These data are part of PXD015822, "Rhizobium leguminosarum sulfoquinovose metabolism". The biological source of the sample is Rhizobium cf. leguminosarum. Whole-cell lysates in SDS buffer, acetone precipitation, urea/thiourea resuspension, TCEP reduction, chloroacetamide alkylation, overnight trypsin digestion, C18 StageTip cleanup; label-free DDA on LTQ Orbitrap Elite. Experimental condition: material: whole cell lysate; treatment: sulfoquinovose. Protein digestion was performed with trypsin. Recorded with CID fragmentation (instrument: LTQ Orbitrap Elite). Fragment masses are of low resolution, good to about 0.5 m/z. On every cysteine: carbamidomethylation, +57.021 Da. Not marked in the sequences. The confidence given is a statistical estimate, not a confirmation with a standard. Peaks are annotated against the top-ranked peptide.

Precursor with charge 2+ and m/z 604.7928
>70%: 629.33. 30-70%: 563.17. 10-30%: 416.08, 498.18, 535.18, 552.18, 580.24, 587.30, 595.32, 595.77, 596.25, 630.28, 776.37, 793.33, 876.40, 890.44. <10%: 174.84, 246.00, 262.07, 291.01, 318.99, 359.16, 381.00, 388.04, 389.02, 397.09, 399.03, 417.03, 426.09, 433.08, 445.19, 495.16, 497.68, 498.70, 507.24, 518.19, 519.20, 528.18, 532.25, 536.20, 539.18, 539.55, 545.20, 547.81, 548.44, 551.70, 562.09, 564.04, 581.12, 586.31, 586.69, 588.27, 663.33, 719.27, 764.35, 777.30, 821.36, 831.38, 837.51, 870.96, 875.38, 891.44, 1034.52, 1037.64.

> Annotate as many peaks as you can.
m/z 416.08: b5-NH3
m/z 417.03: b5-NH3 iso1
m/z 433.08: b5
m/z 445.19: y5
m/z 532.25: y6
m/z 547.81: y11++
m/z 563.17: b6-NH3
m/z 564.04: b6-NH3 iso1
m/z 580.24: b6
m/z 581.12: b6 iso1
m/z 595.77: precursor-H2O++
m/z 629.33: y7
m/z 630.28: y7 iso1
m/z 764.35: b8
m/z 776.37: y8
m/z 777.30: y8 iso1
m/z 793.33: a9
m/z 821.36: b9
m/z 890.44: y9
m/z 891.44: y9 iso1
m/z 1034.52: b12
m/z 1037.64: y10

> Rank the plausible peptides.
GGGFNFPSGGGVR (very high, 99%)

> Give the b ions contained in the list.
b5, b6, b8, b9 and b12.

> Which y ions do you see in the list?
y5, y6, y7, y8, y9, y10 and y11.

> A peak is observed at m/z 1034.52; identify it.
m/z 1034.52 represents b12, namely the first 12 residues (GGGFNFPSGGGV), charge 1+.